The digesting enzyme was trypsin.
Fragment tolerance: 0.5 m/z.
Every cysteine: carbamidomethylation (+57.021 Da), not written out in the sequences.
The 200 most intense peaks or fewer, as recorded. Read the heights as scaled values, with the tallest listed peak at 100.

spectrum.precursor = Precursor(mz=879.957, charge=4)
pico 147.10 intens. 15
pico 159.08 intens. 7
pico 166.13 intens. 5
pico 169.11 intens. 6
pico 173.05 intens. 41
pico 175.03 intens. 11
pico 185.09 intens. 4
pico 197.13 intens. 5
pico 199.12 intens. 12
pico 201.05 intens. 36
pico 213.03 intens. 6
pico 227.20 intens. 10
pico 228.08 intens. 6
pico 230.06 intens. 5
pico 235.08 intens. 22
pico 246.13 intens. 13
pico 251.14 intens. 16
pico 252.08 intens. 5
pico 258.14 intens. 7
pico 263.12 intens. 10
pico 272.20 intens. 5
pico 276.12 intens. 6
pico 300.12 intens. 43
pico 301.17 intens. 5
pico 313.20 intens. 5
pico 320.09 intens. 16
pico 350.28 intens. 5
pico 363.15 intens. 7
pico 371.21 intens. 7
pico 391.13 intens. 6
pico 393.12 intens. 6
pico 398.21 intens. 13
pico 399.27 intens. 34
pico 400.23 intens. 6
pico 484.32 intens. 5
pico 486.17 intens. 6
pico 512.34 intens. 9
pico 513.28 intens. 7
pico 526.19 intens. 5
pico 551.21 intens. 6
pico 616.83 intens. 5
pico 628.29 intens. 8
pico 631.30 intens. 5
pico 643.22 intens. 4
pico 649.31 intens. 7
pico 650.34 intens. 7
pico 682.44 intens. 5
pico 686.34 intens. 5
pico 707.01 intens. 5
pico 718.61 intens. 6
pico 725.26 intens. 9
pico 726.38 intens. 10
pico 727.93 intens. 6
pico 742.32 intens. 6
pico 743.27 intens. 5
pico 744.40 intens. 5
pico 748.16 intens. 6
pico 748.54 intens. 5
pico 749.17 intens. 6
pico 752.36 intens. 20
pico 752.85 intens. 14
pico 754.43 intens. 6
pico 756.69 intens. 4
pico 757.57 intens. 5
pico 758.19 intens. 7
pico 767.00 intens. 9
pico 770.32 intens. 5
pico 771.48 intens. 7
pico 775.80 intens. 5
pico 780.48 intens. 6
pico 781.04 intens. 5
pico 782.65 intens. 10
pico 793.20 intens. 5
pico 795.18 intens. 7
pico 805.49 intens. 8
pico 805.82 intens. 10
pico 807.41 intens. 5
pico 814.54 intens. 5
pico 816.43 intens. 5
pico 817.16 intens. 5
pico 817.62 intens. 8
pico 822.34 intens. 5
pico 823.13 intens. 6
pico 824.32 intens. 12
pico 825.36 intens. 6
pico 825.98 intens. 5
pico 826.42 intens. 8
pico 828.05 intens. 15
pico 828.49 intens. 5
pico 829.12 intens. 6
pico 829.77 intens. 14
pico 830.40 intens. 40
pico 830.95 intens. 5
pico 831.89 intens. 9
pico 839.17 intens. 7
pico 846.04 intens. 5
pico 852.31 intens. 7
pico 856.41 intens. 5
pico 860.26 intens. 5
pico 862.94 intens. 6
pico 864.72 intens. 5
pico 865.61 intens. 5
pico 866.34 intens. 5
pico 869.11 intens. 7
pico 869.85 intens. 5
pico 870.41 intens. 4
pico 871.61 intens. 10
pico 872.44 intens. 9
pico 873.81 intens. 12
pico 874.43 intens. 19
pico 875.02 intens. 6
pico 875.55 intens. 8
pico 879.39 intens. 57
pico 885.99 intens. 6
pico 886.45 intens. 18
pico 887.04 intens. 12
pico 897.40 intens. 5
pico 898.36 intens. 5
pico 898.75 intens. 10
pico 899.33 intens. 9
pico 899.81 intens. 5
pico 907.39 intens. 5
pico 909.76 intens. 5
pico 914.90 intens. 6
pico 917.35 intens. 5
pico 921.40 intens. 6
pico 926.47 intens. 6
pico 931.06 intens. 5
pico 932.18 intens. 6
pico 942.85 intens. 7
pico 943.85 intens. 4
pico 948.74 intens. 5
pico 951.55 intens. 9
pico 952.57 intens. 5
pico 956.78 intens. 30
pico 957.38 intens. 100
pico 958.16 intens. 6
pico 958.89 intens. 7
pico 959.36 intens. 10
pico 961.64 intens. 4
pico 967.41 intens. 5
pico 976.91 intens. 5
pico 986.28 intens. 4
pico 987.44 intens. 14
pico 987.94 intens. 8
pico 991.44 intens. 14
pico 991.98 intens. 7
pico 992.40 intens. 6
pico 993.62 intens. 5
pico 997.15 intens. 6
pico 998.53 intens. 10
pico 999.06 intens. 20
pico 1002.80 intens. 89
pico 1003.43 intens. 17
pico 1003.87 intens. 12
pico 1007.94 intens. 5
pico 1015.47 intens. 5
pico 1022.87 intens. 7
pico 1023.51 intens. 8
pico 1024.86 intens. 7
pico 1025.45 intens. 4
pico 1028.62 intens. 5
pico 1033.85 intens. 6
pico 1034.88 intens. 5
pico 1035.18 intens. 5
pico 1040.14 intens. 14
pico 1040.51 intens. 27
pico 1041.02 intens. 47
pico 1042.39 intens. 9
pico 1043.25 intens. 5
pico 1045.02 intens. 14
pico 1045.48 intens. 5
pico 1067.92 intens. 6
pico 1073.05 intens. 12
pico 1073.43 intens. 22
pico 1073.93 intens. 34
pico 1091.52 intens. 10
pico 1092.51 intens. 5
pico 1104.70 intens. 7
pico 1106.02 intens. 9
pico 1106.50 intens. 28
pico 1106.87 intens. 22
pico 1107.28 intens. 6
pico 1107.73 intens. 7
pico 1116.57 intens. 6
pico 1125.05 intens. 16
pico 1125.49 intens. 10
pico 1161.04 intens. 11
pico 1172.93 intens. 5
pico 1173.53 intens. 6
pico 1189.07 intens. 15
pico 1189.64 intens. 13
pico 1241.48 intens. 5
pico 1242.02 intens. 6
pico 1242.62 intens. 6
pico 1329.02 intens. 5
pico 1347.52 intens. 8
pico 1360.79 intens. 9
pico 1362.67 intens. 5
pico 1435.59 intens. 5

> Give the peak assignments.
147.10 y1 | 246.13 y2 | 393.12 y3 | 824.32 y6 | 956.78 y25+++ | 1002.80 y26+++ | 1073.43 y28+++ | 201.05 b2 | 300.12 b3 | 399.27 b4 | 512.34 b5 | 649.31 b6 | 752.85 b14++ | 898.75 b25+++ | 173.05 a2 | 159.08 imm W | 400.23 b4 M+1 | 825.36 y6 M+1

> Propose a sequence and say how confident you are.
SIVVIHPDTGRELSPEEAHRAGLIDWNMFVK (confidence 0.99)

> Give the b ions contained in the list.
b2, b3, b4, b5, b6, b14 and b25.

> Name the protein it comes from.
Periplakin (PPL, O60437), residues 1657 to 1687.

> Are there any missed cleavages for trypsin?
The count is 2, after R11 and R20.

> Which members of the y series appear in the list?
y1, y2, y3, y6, y25, y26 and y28.